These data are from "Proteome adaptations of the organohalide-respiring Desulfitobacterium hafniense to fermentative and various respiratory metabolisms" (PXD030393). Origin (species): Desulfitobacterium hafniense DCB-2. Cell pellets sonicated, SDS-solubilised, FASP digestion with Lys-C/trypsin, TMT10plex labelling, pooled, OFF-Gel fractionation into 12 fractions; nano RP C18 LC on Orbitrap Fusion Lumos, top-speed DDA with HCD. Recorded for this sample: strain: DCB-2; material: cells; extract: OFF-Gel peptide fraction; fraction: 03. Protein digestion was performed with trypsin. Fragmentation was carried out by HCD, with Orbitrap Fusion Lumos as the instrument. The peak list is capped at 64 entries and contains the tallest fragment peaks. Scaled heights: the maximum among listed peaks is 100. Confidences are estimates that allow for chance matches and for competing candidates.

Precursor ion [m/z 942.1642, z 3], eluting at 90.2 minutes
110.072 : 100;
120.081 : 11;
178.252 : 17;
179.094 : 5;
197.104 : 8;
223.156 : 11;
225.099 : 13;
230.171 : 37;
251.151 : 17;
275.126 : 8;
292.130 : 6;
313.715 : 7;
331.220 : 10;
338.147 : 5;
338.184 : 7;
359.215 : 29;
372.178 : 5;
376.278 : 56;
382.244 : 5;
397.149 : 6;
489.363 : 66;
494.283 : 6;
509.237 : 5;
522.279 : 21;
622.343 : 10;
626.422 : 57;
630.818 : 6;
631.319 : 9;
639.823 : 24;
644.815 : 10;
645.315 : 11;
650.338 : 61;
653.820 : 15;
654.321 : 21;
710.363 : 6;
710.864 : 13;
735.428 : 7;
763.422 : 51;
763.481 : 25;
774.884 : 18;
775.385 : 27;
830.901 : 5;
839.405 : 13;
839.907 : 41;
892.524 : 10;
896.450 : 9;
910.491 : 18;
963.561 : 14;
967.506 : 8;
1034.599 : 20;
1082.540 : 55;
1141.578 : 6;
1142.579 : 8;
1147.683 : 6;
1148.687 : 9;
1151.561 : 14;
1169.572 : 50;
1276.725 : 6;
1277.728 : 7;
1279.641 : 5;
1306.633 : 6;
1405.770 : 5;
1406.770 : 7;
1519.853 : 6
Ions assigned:
mz,ion
376.278,y1 +K(+229.16)
489.363,y2 +L
626.422,y3 +H
313.715,y3 2+
763.481,y4 +H
382.244,y4 2+
892.524,y5 +E
963.561,y6 +A
1034.599,y7 +A
1147.683,y8 +I
1276.725,y9 +E
1405.770,y10 +E
359.215,b1 +(+229.16)-E
522.279,b2 +Y
650.338,b3 +Q
763.422,b4 +I
910.491,b5 +F
967.506,b6 +G
1082.540,b7 +D
1169.572,b8 +S
1306.633,b9 +H
653.820,b9 2+
710.363,b10 2+ +L
774.884,b11 2+ +E
839.405,b12 2+ +E
1151.561,b8-H2O
644.815,b9-H2O 2+
331.220,a1
494.283,a2
622.343,a3
735.428,a4
1141.578,a8
197.104,int(SH-CO)
223.156,int(HL-CO)
225.099,int(SH)
251.151,int(HL)
275.126,int(HH)
292.130,int(YQ)
338.147,int(AEH)
338.184,int(SHL)
372.178,int(LEE)
397.149,int(GDSH)
509.237,int(HLEE)
110.072,imm. H
120.081,imm. F
230.171,intact tag
645.315,b9-H2O 2+ isotope
654.321,b9 2+ isotope
775.385,b11 2+ isotope
1142.579,a8 isotope
1277.728,y9 isotope
1406.770,y10 isotope
Best candidate: (+229.16)-EYQIFGDSHLEEIAAEHHLK(+229.16) (confident, 99%)
Mods: a TMT 6/10/11-plex tag on the N-terminus and a TMT 6/10/11-plex tag on K20
Calculated mass: 2823.4597 Da
Error: +3.9 ppm
Matched intensity: 87%
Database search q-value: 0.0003
Species: Desulfitobacterium hafniense
Observed mass: 2823.471 Da
Stretches of unproven order: none